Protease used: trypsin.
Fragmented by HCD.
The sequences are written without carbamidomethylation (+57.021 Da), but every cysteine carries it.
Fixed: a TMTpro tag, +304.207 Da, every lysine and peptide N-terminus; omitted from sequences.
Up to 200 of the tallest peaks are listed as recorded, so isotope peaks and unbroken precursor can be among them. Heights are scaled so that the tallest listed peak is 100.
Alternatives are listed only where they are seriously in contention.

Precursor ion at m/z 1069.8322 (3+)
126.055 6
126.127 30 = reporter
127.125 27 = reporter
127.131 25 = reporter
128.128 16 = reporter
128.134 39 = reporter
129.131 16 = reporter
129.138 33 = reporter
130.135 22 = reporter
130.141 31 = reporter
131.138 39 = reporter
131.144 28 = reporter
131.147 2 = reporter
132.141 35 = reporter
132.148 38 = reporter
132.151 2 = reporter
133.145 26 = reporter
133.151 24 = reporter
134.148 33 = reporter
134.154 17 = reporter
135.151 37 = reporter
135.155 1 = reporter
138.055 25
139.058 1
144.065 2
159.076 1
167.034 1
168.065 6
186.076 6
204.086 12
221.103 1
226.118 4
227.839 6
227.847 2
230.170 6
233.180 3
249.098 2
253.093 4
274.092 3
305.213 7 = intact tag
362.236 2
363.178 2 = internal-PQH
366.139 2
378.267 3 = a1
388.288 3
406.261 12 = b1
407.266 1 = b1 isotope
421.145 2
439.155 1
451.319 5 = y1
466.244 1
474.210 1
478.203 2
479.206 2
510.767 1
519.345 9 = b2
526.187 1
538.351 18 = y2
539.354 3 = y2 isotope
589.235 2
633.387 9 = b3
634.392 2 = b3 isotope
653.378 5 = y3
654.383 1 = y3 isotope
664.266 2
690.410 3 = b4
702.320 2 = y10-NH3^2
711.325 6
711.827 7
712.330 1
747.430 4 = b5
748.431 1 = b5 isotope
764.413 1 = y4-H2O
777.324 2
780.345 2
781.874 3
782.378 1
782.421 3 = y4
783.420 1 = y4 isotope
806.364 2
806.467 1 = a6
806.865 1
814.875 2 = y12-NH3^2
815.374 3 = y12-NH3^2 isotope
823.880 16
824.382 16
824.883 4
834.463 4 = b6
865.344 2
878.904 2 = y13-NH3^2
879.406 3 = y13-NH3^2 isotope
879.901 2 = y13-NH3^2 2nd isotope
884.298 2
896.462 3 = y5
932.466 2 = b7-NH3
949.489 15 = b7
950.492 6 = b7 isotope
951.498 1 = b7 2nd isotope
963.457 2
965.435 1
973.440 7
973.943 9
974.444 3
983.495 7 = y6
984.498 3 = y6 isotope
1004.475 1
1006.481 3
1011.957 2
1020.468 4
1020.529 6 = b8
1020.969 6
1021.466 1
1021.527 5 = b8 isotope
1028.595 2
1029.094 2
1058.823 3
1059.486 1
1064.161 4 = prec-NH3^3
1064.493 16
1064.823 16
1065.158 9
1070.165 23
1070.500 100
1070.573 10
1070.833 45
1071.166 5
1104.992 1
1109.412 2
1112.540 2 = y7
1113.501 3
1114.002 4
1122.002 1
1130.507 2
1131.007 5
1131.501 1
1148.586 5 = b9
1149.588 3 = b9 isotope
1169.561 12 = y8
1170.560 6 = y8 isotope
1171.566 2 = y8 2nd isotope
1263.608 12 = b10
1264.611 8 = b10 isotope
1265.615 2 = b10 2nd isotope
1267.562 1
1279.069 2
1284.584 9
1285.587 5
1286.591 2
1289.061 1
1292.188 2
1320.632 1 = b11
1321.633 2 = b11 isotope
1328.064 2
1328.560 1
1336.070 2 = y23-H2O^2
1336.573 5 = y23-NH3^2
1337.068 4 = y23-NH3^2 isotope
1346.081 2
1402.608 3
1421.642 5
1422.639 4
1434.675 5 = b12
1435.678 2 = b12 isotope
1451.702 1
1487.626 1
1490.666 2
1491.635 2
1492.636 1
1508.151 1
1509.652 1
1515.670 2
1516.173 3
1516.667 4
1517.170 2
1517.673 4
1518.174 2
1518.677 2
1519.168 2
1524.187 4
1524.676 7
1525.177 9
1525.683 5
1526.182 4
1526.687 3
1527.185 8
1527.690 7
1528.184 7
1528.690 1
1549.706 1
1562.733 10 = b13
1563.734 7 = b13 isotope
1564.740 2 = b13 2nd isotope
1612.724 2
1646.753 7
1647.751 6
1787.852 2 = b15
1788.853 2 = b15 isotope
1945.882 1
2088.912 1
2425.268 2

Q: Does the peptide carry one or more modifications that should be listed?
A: No reportable modification.

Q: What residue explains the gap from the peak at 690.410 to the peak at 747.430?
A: With a residue mass of 57.021, glycine (G) matches the gap of 57.020.

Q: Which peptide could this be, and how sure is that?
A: TLNGGSDAQDGNQPQHNGESNEDSK, 90%

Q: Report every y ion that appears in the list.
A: y1, y2, y3, y4, y5, y6, y7 and y8.

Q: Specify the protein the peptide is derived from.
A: PC4 and SFRS1-interacting protein (PSIP1, O75475), residues 477 to 501.

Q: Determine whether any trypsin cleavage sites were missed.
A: The peptide contains none.